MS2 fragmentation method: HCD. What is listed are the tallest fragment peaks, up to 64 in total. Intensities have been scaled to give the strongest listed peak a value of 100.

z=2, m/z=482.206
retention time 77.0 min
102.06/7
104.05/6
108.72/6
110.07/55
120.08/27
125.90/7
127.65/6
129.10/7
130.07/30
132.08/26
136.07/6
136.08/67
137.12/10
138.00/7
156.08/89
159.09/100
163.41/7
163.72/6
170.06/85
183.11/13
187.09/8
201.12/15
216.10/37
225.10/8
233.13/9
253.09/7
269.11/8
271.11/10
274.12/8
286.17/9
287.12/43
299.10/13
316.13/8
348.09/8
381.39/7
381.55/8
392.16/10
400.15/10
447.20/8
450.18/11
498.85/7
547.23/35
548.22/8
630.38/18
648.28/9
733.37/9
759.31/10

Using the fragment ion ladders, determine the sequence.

The precursor sits at m/z 482.206 with charge 2+, so the neutral mass is 962.397 Da.

Reading the y ions from the C-terminus, with water plus a proton (19.018) as the start:
y1 156.08: +137.06 = H
y2 287.12: +131.04 = M
y3 450.18: +163.06 = Y
y4 547.23: +97.05 = P
y5 648.28: +101.05 = T
Mass difference, last y ion to MH+: 315.12 = a gap consistent with E + W

From these steps alone: <315.12>TPYMH.

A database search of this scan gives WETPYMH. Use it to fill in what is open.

315.12 Da is WE, whose residues add up to 315.122.
The peptide's calculated mass is 962.396 Da.

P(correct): 99%
Assigned peaks: imm E (102.06), imm M (104.05), imm H (110.07), imm Y (136.08), y1 (156.08), imm W (159.09), y2-H2O (269.11), y4^2 (274.12), y2 (287.12), b2 (316.13), int. PYM (392.16), y3 (450.18), y4 (547.23), y5 (648.28), y6-H2O (759.31)